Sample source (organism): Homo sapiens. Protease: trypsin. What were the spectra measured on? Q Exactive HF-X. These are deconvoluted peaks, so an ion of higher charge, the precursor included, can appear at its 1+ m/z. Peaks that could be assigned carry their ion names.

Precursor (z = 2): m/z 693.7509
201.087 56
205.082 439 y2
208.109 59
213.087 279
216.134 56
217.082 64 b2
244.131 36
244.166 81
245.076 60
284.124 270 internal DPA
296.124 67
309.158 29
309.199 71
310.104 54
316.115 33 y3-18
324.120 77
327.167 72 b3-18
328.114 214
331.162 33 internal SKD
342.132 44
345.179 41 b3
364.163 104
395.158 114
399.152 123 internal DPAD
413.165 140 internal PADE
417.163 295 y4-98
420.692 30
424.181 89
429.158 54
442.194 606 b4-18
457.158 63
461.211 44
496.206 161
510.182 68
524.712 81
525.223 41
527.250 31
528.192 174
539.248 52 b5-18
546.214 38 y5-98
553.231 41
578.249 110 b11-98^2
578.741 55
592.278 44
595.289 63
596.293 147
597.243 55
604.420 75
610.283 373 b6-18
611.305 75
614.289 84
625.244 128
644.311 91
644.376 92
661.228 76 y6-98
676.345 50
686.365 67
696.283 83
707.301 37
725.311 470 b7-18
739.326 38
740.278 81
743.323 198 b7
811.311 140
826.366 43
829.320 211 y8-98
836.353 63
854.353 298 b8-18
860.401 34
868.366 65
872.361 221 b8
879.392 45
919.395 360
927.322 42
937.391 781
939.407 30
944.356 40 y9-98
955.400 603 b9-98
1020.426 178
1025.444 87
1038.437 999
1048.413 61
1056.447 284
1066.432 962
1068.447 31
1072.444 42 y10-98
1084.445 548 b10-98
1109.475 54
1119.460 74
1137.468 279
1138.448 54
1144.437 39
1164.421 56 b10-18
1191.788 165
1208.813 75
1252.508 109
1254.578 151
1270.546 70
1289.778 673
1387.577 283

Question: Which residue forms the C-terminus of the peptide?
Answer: Aspartate, written D.

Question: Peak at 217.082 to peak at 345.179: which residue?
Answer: Gap of 128.097 observed, consistent with residue mass 128.095 for lysine (K).

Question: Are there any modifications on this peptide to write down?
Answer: Yes, report phosphorylation on T9.

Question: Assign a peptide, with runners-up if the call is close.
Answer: ESKDPADET(+79.97)EAD [99%]

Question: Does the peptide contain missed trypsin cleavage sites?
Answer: The count is 1, after K3.

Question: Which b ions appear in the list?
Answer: b2, b3, b7 and b8.

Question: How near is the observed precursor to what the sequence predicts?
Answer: Using the theoretical m/z of 693.7509, one obtains an error of +0.1 ppm.

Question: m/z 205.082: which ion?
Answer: m/z 205.082: y2, the last 2 residues (AD), charge 1+.